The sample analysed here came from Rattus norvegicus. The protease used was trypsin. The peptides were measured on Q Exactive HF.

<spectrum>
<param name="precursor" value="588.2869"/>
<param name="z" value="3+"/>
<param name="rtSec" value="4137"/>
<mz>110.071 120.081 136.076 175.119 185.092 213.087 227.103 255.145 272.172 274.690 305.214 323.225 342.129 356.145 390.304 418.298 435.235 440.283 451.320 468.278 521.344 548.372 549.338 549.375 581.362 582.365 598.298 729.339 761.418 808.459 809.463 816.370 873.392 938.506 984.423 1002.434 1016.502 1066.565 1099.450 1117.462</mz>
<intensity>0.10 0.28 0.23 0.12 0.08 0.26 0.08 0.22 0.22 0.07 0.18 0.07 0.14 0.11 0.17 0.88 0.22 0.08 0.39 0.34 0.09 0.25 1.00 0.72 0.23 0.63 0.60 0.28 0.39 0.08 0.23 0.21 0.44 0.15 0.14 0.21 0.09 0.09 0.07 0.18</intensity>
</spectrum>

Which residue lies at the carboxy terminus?
Arginine, i.e. R.

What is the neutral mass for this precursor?
From (m/z − 1.00728) × 3 we get 1761.839 Da.

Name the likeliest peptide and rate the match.
(tmtpro)-LMPDEGSMYYPR 99%

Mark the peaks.
136.076 = immonium Y; 175.119 = y1; 185.092 = int(PD-CO); 213.087 = int(PD); 255.145 = y2-NH3; 272.172 = y2; 305.214 = cleaved tag; 342.129 = int(PDE); 390.304 = a1; 418.298 = b1; 435.235 = y3; 521.344 = a2; 549.338 = b2; 598.298 = y4; 729.339 = y5; 761.418 = b4; 816.370 = y6; 873.392 = y7; 984.423 = y8-H2O; 1002.434 = y8; 1016.502 = b7-H2O; 1099.450 = y9-H2O; 1117.462 = y9

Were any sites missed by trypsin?
No missed cleavages.

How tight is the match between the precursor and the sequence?
The deviation from the calculated m/z of 588.2870 is -0.1 ppm.

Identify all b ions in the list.
b1, b2 and b4.

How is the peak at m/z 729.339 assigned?
Ion: y5. m/z: 729.339. Corresponds to the last 5 residues (MYYPR), charge 1+.